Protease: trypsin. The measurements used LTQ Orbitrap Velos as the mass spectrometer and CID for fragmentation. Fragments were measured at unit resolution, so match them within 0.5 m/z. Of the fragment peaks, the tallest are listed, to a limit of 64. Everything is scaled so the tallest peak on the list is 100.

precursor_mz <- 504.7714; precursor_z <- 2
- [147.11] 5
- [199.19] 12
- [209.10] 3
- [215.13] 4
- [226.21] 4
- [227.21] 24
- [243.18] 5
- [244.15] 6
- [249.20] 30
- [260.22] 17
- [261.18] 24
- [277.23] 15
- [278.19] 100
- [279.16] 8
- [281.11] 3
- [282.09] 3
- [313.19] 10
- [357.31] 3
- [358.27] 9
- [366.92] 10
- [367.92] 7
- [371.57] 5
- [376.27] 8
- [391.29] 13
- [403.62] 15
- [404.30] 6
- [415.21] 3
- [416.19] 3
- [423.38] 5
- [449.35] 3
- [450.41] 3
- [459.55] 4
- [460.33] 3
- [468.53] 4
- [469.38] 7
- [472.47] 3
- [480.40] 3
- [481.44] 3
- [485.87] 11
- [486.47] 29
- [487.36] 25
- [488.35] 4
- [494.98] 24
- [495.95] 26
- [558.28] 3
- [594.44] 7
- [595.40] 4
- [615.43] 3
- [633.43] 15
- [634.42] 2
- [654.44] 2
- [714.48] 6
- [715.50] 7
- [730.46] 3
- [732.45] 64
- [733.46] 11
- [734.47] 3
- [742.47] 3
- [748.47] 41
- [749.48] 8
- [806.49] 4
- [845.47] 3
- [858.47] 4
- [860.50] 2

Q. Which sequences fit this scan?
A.
- YIVEKDNK (confidence 99%)

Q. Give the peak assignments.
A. 147.11 y1 | 261.18 y2 | 732.45 y6 | 366.92 y6 2+ | 277.23 b2 | 748.47 b6 | 243.18 y2-H2O | 714.48 y6-H2O | 715.50 y6-NH3 | 260.22 b2-NH3 | 730.46 b6-H2O | 249.20 a2 | 358.27 b3-H2O or y3-H2O | 633.43 y5 or b5 | 495.95 p-H2O 2+ | 733.46 y6 iso1 | 749.48 b6 iso1

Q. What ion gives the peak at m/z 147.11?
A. At m/z 147.11 the ion is y1, which denotes the last residue (K), charge 1+.

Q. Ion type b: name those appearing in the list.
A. b2 and b6.

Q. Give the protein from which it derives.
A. Coenzyme F420:L-glutamate ligase-like domain-containing protein (CD630_19530, Q187R2), residues 341 to 348.

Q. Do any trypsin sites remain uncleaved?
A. 1, on the C-terminal side of K5.